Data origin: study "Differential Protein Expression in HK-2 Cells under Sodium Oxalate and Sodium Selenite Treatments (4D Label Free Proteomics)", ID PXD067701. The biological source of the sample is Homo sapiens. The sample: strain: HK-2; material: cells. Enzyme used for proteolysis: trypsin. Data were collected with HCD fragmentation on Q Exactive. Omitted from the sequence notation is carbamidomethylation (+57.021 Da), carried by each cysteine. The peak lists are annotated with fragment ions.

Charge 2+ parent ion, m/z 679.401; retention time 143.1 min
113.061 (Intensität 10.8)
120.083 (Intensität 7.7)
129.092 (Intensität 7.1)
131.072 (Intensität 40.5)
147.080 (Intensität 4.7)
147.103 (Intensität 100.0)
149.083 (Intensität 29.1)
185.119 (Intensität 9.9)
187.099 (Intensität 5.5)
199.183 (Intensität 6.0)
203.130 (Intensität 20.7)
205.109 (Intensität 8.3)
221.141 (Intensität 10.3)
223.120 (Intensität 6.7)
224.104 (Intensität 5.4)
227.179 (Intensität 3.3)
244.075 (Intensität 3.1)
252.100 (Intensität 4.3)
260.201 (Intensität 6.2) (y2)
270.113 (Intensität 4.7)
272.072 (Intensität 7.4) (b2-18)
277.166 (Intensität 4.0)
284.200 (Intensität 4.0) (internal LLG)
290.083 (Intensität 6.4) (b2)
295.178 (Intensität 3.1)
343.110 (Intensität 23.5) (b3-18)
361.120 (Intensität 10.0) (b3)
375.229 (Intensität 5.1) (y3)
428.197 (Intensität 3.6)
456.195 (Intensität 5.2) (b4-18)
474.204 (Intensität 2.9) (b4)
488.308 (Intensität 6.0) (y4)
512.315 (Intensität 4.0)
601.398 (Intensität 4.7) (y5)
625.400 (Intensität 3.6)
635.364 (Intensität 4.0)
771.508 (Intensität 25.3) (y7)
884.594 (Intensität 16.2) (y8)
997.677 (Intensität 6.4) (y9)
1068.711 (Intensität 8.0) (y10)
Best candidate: ECALLGLLLDLK (99%)
Intensity explained: 31%; Backbone bonds with an ion: 8 of 11; Precursor neutral mass: 1356.787 Da; Order taken from the database: E1-C2, G6-L7, L11-K12